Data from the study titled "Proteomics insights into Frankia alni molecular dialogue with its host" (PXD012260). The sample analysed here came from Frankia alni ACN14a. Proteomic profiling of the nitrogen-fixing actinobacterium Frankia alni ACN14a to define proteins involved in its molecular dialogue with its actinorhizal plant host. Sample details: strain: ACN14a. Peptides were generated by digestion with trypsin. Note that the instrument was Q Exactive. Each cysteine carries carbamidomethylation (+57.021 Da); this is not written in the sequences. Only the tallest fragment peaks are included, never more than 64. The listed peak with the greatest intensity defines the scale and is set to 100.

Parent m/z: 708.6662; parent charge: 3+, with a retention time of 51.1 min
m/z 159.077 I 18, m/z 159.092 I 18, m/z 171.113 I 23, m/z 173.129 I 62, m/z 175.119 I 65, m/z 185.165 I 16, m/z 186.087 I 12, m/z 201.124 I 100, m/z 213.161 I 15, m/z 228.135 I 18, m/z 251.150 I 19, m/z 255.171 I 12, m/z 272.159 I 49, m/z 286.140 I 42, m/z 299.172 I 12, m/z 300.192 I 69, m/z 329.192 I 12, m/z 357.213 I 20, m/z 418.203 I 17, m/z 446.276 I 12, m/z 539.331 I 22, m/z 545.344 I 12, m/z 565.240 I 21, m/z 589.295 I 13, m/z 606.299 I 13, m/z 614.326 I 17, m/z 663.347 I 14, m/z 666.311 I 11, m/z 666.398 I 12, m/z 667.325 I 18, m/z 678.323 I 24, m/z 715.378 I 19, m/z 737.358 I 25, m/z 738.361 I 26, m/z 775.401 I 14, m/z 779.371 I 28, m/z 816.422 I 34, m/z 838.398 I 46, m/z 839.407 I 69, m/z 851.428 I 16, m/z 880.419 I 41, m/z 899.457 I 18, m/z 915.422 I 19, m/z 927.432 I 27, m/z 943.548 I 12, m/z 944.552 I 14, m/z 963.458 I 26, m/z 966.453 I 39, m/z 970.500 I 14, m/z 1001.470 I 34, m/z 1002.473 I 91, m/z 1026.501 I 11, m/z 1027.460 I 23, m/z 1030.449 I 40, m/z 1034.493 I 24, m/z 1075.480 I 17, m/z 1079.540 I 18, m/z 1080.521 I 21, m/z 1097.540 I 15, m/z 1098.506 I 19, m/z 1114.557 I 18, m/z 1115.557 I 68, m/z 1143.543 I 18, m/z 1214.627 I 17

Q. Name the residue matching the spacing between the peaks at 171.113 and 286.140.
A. Gap: 115.027 | Match: aspartate (D) | Residue mass: 115.027

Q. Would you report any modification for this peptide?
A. Yes (oxidation on M12 and oxidation on M16).

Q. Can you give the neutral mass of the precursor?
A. 2122.977 Da [(m/z − 1.00728) × 3].

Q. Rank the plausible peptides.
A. LGDVGQGWNVAM[Oxidation]TTLM[Oxidation]NER
Est. probability: 0.99
Other contenders: none

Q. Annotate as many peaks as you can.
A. y1 175.12, y3 418.20, y4 565.24, y5 678.32, y6 779.37, y7 880.42, y8 1027.46, b2 171.11, b3 286.14, b9 927.43, b10 1026.50, b11 1097.54, y5-CH4SO 614.33, y6-CH4SO 715.38, y7-CH4SO 816.42, y8-CH4SO 963.46, y9-CH4SO 1034.49, b11-NH3 1080.52, imm. W 159.09
Likely interfering peptide: SLVLYTATFQDR/2 at m/z 707.37, with b2 201.12, b3 300.19, y6 737.36, y8 1001.47, y9 1114.56